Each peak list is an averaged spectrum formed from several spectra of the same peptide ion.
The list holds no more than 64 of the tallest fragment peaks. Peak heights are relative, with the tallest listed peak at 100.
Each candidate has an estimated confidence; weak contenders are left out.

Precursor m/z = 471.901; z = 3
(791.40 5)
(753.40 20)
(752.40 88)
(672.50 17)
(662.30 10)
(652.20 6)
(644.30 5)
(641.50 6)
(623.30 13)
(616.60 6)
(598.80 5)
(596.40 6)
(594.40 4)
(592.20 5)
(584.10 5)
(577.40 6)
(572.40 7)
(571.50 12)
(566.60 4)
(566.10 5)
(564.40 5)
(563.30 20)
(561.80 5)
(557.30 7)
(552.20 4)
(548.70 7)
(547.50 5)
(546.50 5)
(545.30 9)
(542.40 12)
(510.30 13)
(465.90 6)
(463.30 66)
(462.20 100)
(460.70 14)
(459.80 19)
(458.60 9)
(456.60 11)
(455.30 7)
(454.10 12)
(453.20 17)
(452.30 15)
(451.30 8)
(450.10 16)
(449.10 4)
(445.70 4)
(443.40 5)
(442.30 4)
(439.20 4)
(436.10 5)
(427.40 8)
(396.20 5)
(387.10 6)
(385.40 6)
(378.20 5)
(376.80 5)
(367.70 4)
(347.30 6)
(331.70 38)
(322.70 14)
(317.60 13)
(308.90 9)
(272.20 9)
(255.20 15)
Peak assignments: 347.30 = y3, 510.30 = y4, 623.30 = y5, 752.40 = y6, 376.80 = y6++, 462.20 = b4, 563.30 = b5, 662.30 = b6, 331.70 = b6++, 791.40 = b7, 396.20 = b7++, 453.20 = b8++, 545.30 = b5-H2O, 644.30 = b6-H2O, 322.70 = b6-H2O++, 564.40 = b5 isotope, 753.40 = y6 isotope
Ranking:
- FAENTVELYAEK - very high, 99%
PTMs: none | Molecular formula: C64H96N14O22 | Theoretical neutral mass: 1412.6824 Da | Backbone bonds with an ion: 6 of 11 | Protein match: Small ribosomal subunit protein uS3 (rps3, O60128) | Protein's organism: Schizosaccharomyces pombe | Order taken from the database: F1-N4, A10-K12

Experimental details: Derived from Schizosaccharomyces pombe. Fragmented using CID. Fragment tolerance: 0.5 m/z.